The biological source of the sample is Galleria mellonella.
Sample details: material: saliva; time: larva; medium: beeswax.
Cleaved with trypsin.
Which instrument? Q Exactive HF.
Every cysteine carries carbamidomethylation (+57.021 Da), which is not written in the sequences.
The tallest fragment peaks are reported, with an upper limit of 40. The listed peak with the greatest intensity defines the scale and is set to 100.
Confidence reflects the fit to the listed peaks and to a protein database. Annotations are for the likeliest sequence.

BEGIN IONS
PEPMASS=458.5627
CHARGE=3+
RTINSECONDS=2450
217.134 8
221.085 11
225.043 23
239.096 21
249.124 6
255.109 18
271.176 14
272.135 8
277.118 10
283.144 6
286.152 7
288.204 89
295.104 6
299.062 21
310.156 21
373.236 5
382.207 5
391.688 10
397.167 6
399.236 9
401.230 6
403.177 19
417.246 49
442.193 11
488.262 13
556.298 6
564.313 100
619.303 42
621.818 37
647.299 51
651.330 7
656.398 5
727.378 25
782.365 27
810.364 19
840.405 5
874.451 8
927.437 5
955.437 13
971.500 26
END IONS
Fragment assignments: {"564.313": "y4", "288.204": "y2", "647.299": "b5", "417.246": "y3", "619.303": "a5", "621.818": "y9(2+)", "782.365": "a6", "971.500": "y7", "727.378": "y5", "403.177": "b3", "810.364": "b6", "271.176": "y2-NH3", "277.118": "int FE", "399.236": "y3-H2O", "874.451": "y6", "272.135": "int DR", "249.124": "int FE-CO", "401.230": "int RPF"}
Assignment: MDRPFYFEIR, probability 99%
Formula: C64H92N16O16S; Monoisotopic mass: 1372.6598 Da; Precursor mass error: +4.7 ppm; Matched intensity: 70%; Bonds covered: 7 of 9; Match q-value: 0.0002; Taxon: Galleria mellonella; Precursor neutral mass: 1372.666 Da; Residues whose order the peaks leave open: D2-R3, I9-R10